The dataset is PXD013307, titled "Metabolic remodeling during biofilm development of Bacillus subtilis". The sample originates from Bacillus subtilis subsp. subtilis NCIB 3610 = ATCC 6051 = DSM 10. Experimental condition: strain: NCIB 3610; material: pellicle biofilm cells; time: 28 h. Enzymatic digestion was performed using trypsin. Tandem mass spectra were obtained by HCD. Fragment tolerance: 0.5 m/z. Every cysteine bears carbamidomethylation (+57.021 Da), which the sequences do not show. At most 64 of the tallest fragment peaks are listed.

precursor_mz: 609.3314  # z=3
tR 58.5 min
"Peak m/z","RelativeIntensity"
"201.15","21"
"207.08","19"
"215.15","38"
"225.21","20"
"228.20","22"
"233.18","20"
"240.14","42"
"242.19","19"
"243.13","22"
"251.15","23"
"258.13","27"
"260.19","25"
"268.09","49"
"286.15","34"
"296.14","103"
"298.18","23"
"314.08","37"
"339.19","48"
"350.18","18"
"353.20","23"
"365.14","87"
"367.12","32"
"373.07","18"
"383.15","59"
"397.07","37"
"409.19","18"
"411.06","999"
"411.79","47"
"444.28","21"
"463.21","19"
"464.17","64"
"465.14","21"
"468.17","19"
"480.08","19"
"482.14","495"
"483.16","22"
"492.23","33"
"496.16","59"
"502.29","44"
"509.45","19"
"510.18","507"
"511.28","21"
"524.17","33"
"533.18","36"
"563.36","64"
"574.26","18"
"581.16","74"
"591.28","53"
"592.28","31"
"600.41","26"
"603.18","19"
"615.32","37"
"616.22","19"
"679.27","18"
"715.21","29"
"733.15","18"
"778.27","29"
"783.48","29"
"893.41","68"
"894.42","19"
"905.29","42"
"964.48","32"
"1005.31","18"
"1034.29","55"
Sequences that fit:
1. LKWEGTFADYLEIIK: 0.99
PTMs: none
Molecular formula: C88H132N18O24
Calculated mass: 1824.9662 Da
Bonds covered: 7 of 14
Taxon: Bacillus subtilis
Precursor neutral mass: 1824.972 Da
Residues the ladder does not order: L1-T6, E12-I13, I14-K15
Fragment ions: [(260.19, "y2"), (502.29, "y4"), (615.32, "y5"), (778.27, "y6"), (893.41, "y7"), (964.48, "y8"), (715.21, "b6"), (411.06, "b3-NH3"), (616.22, "y5 iso1"), (894.42, "y7 iso1")]